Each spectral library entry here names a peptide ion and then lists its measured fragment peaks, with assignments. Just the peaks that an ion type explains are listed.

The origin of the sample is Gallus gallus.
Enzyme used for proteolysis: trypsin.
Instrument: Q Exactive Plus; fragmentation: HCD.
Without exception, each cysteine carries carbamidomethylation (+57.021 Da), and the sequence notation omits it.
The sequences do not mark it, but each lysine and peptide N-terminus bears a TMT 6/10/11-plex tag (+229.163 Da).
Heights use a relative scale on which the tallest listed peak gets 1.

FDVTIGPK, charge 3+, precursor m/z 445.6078
pic 120.08 / 0.03 <immonium F>
pic 155.08 / 0.08 <int. GP>
pic 230.17 / 0.36 <cleaved tag>
pic 237.17 / 0.57 <y2 2+>
pic 265.68 / 0.08 <y3 2+>
pic 349.24 / 0.04 <a1>
pic 359.25 / 0.02 <y1-NH3>
pic 376.27 / 1.00 <y1>
pic 377.24 / 0.11 <b1>
pic 473.33 / 0.63 <y2>
pic 492.26 / 0.92 <b2>
pic 512.34 / 0.03 <y3-H2O>
pic 530.35 / 0.78 <y3>
pic 563.34 / 0.10 <a3>
pic 591.33 / 0.52 <b3>
pic 643.43 / 0.09 <y4>
pic 664.39 / 0.08 <a4>
pic 674.37 / 0.56 <b4-H2O>
pic 692.38 / 0.70 <b4>
pic 787.45 / 0.03 <b5-H2O>
pic 805.46 / 0.03 <b5>
pic 862.48 / 0.04 <b6>
Certainty: 99%

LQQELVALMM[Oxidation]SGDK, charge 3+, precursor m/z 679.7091
pic 102.06 / 0.23 <immonium E>
pic 104.05 / 0.14 <immonium M>
pic 230.17 / 0.62 <cleaved tag>
pic 343.25 / 0.18 <b1>
pic 376.27 / 1.00 <y1>
pic 471.30 / 0.12 <b2>
pic 548.32 / 0.39 <y3>
pic 599.37 / 0.24 <b3>
pic 617.35 / 0.11 <y4-H2O>
pic 635.35 / 0.76 <y4>
pic 728.41 / 0.83 <b4>
pic 782.38 / 0.16 <y5>
pic 841.50 / 0.86 <b5>
pic 849.43 / 0.27 <y6-CH4SO>
pic 940.56 / 0.35 <b6>
pic 1011.60 / 0.65 <b7>
pic 1124.69 / 0.15 <b8>
Certainty: 95%

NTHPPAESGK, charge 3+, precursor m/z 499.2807
pic 110.07 / 0.47 <immonium H>
pic 141.10 / 0.24 <int. PA-CO>
pic 169.10 / 0.24 <int. PA>
pic 195.11 / 0.14 <int. PP>
pic 230.17 / 0.47 <cleaved tag>
pic 266.15 / 0.08 <int. PPA>
pic 291.66 / 0.29 <b3 2+>
pic 298.14 / 0.11 <int. PAE>
pic 340.19 / 0.08 <b4 2+>
pic 344.21 / 0.26 <b1>
pic 352.20 / 0.10 <y5-NH3 2+>
pic 376.28 / 0.16 <y1>
pic 395.19 / 0.12 <int. PPAE>
pic 409.23 / 0.35 <y6 2+>
pic 417.27 / 0.22 <a2>
pic 424.23 / 0.09 <b6 2+>
pic 427.25 / 0.17 <b2-H2O>
pic 433.30 / 0.23 <y2>
pic 445.26 / 0.77 <b2>
pic 449.25 / 0.13 <y7-NH3 2+>
pic 457.76 / 0.99 <y7 2+>
pic 520.33 / 0.57 <y3>
pic 554.32 / 0.63 <a3>
pic 564.31 / 0.10 <b3-H2O>
pic 582.32 / 1.00 <b3>
pic 649.37 / 0.49 <y4>
pic 720.41 / 0.45 <y5>
pic 817.46 / 0.68 <y6>
pic 914.51 / 0.08 <y7>
Certainty: 99%

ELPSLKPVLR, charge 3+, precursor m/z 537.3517
pic 112.09 / 0.07 <immonium R-NH3>
pic 158.09 / 0.10 <y1-NH3>
pic 169.13 / 0.11 <int. PV-CO>
pic 175.12 / 0.92 <y1>
pic 197.13 / 0.13 <int. PV>
pic 230.17 / 0.74 <cleaved tag>
pic 271.18 / 0.15 <y2-NH3>
pic 288.20 / 0.05 <y2>
pic 331.22 / 0.13 <a1>
pic 359.21 / 0.58 <b1>
pic 370.24 / 0.06 <y3-NH3>
pic 444.30 / 0.10 <a2>
pic 467.30 / 0.16 <y4-NH3>
pic 472.30 / 0.49 <b2>
pic 484.32 / 0.28 <y4>
pic 521.35 / 0.07 <y7 2+>
pic 531.35 / 0.08 <precursor-H2O 3+>
pic 563.86 / 1.00 <b6 2+>
pic 569.88 / 0.68 <y8 2+>
pic 612.39 / 0.05 <b7 2+>
pic 626.42 / 0.32 <y9 2+>
pic 655.43 / 0.09 <int. PSLK>
pic 656.38 / 0.16 <b4>
pic 661.92 / 0.49 <b8 2+>
pic 718.46 / 0.27 <b9 2+>
pic 741.47 / 0.07 <a5>
pic 769.47 / 0.09 <b5>
pic 1138.74 / 0.20 <y8>
Certainty: 99%

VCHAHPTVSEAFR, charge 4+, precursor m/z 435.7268
pic 102.06 / 0.10 <immonium E>
pic 110.07 / 1.00 <immonium H>
pic 120.08 / 0.22 <immonium F>
pic 158.09 / 0.12 <y1-NH3>
pic 171.11 / 0.14 <int. PT-CO>
pic 175.12 / 0.36 <y1>
pic 181.10 / 0.09 <int. PT-H2O>
pic 181.11 / 0.06 <int. HA-CO>
pic 189.09 / 0.09 <int. SE-CO>
pic 191.12 / 0.08 <int. AF-CO>
pic 199.11 / 0.08 <int. PT>
pic 209.10 / 0.07 <int. HA>
pic 217.08 / 0.10 <int. SE>
pic 219.11 / 0.04 <int. AF>
pic 230.17 / 0.09 <cleaved tag>
pic 235.12 / 0.06 <int. HP>
pic 288.12 / 0.05 <int. SEA>
pic 301.24 / 0.03 <a1>
pic 305.16 / 0.13 <y2-NH3>
pic 313.67 / 0.18 <b3 2+>
pic 322.19 / 0.19 <y2>
pic 329.24 / 0.08 <b1>
pic 344.85 / 0.09 <b7 3+>
pic 349.19 / 0.11 <b4 2+>
pic 376.20 / 0.04 <y3-NH3>
pic 393.22 / 0.47 <y3>
pic 417.71 / 0.54 <b5 2+>
pic 466.24 / 0.05 <b6 2+>
pic 489.27 / 0.16 <b2>
pic 504.25 / 0.10 <y4-H2O>
pic 507.76 / 0.27 <b7-H2O 2+>
pic 516.77 / 0.07 <b7 2+>
pic 522.27 / 0.21 <y4>
pic 591.29 / 0.06 <y5-H2O>
pic 598.33 / 0.07 <a3>
pic 600.81 / 0.06 <b9-H2O 2+>
pic 609.30 / 0.44 <y5>
pic 626.33 / 0.26 <b3>
pic 669.37 / 0.09 <a4>
pic 697.36 / 0.55 <b4>
pic 708.37 / 0.11 <y6>
pic 806.42 / 0.05 <a5>
pic 809.42 / 0.04 <y7>
pic 834.42 / 0.15 <b5>
Certainty: 99%